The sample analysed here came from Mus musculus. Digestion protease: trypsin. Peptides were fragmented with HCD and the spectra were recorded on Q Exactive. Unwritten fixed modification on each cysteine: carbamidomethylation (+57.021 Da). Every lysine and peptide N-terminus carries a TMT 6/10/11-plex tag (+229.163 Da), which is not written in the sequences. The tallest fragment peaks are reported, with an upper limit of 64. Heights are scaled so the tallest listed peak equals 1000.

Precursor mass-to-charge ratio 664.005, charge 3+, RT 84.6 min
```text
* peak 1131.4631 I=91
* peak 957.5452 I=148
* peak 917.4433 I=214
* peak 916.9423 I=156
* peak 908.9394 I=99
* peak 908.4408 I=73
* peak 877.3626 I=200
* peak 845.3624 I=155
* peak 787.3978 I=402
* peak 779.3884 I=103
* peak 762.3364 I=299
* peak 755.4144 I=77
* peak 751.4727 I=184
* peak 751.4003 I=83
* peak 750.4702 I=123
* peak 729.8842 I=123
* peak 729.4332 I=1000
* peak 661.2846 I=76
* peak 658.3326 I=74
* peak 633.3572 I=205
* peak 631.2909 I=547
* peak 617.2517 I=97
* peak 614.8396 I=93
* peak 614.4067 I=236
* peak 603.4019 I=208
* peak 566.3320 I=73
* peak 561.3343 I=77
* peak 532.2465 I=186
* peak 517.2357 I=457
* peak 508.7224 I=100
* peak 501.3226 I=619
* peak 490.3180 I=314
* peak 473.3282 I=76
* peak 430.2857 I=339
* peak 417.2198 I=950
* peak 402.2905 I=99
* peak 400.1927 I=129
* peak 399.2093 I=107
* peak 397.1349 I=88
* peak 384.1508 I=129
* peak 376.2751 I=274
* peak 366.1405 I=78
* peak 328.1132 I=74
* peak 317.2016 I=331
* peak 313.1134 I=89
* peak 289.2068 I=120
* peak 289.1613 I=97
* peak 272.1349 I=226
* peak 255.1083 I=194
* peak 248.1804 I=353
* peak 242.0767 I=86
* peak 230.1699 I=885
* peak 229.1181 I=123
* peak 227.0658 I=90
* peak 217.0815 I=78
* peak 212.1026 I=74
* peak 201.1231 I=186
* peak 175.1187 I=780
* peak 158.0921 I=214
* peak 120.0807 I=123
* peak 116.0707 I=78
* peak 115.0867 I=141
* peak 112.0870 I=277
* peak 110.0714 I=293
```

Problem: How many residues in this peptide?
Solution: It has 15 residues.

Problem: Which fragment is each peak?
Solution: y1 +R = 175.1187, y2 +N = 289.1613, y3 +Q = 417.2198, y4 +D = 532.2465, y5 +E = 661.2846, y6 +T = 762.3364, y7 +D = 877.3626, y8^2 +R = 517.2357, y10^2 +ID = 631.2909, b1 +S = 317.2016, b2 +L = 430.2857, b3 +A = 501.3226, b4 +L = 614.4067, b5 +D = 729.4332, b7 +ID = 957.5452, b9^2 +RD = 614.8396, b11^2 +TE = 729.8842, b12^2 +D = 787.3978, b14^2 +QN = 908.4408, y1-NH3 = 158.0921, y2-NH3 = 272.1349, y3-H2O = 399.2093, y3-NH3 = 400.1927, y8-NH3^2 = 508.7224, y9-NH3 = 1131.4631, a1 = 289.2068, a2 = 402.2905, a3 = 473.3282, precursor-NH3^3 = 658.3326, int LD-CO = 201.1231, int DT = 217.0815, int LD = 229.1181, imm. R-NH3 = 112.0870, cleaved tag = 230.1699, b14^2 M+1 = 908.9394

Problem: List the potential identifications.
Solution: SLALDIDRDTEDQNR (99%)

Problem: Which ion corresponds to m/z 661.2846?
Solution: Peak m/z 661.2846 -> y5: the last 5 residues (EDQNR), charge 1+.